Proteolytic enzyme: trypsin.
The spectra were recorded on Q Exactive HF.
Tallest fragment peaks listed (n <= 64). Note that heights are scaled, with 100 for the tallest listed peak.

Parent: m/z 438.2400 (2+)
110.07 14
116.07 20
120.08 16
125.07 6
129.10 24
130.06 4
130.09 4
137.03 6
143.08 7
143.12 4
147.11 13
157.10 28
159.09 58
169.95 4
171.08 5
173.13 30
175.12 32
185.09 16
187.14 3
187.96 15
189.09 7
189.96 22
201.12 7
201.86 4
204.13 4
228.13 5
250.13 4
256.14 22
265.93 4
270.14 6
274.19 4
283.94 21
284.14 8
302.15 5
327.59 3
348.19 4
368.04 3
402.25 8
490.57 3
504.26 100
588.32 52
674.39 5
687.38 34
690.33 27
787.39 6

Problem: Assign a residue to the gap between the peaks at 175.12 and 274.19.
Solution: The peaks are 99.07 apart, matching valine (V) with residue mass 99.07.

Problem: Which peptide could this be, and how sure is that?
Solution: STVWQVR
Est. probability: 99%

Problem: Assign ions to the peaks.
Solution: 159.09 immonium W; 588.32 y4; 175.12 y1; 402.25 y3; 189.09 b2; 270.14 b3-H2O; 171.08 b2-H2O; 274.19 y2

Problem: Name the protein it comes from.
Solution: Dynein axonemal assembly factor 10 (DNAAF10, Q96MX6), residues 260 to 266.

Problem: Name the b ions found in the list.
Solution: b2.

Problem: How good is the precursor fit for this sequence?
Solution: The theoretical value, m/z 438.2403, yields a relative error of -0.7 ppm.